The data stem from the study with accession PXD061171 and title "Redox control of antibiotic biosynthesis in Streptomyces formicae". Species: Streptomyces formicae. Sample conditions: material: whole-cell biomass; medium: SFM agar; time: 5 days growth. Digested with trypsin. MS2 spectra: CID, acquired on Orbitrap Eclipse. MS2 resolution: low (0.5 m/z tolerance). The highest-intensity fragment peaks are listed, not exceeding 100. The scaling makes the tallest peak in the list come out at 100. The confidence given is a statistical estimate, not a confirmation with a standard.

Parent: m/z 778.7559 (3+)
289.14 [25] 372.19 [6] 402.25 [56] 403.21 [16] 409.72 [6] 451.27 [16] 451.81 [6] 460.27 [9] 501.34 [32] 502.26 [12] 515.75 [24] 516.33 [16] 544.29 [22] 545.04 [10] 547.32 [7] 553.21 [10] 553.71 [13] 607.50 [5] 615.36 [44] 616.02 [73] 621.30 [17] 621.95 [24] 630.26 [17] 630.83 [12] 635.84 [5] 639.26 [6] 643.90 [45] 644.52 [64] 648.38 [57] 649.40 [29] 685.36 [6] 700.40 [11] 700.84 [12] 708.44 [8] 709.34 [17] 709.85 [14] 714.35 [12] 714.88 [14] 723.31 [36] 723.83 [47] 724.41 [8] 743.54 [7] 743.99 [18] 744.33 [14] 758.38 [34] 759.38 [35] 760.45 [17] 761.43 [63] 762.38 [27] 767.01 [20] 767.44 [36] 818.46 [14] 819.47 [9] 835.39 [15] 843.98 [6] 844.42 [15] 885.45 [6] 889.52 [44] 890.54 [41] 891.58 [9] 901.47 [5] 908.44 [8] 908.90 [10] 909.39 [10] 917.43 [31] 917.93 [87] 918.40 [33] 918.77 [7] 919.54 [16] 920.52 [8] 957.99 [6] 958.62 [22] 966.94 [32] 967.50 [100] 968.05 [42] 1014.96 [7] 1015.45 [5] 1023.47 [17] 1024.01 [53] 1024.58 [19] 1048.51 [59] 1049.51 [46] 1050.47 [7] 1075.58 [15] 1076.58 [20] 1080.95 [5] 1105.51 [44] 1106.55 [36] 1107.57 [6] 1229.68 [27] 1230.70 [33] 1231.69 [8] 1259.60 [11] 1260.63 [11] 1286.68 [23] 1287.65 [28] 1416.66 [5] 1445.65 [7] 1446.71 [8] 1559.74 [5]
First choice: (tmtpro)-NQTLGTEGPGWLQFVLNR
Certainty: confident
Chemical formula: C99[13C]7H165N27[15N]2O30
Monoisotopic mass: 2333.2453 Da
Error: +0.3 ppm
Intensity explained: 55%
Backbone bonds with an ion: 12 of 17
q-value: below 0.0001
Protein match: Penicillin amidase (KY5_3385c, A0A291QA90)
Observed mass: 2333.246 Da
Order not fixed by the main ion series: T3-L4, P9-G10, L12-F14, N17-R18
Annotated peaks:
m/z 289.14: y(2)
m/z 402.25: y(3)
m/z 403.21: y(3) M+1
m/z 409.72: b(5)++
m/z 460.27: b(6)++
m/z 501.34: y(4)
m/z 502.26: y(4) M+1
m/z 547.32: b(2)
m/z 615.36: y(10)++
m/z 621.30: b(10)-H2O++
m/z 630.83: b(10)++
m/z 643.90: y(11)++
m/z 648.38: y(5) or b(3)
m/z 708.44: y(12)++
m/z 714.35: b(11)-H2O++
m/z 723.83: b(11)++
m/z 743.54: b(4)-H2O
m/z 744.33: b(4)-NH3
m/z 758.38: y(6)-H2O
m/z 759.38: y(13)++ or y(6)-NH3
m/z 761.43: b(4)
m/z 762.38: b(4) M+1
m/z 818.46: b(5)
m/z 819.47: b(5) M+1
m/z 844.42: y(15)++ or b(13)++
m/z 885.45: y(16)-H2O++
m/z 889.52: y(7)
m/z 901.47: b(6)-H2O
m/z 908.44: b(14)-H2O++
m/z 917.93: b(14)++
m/z 957.99: b(15)-H2O++
m/z 958.62: y(17)++
m/z 967.50: b(15)++
m/z 1024.01: b(16)++
m/z 1048.51: b(7)
m/z 1049.51: b(7) M+1
m/z 1075.58: y(8)
m/z 1105.51: b(8)
m/z 1106.55: b(8) M+1
m/z 1229.68: y(10)
m/z 1259.60: b(10)
m/z 1286.68: y(11)
m/z 1445.65: b(11)
m/z 1446.71: b(11) M+1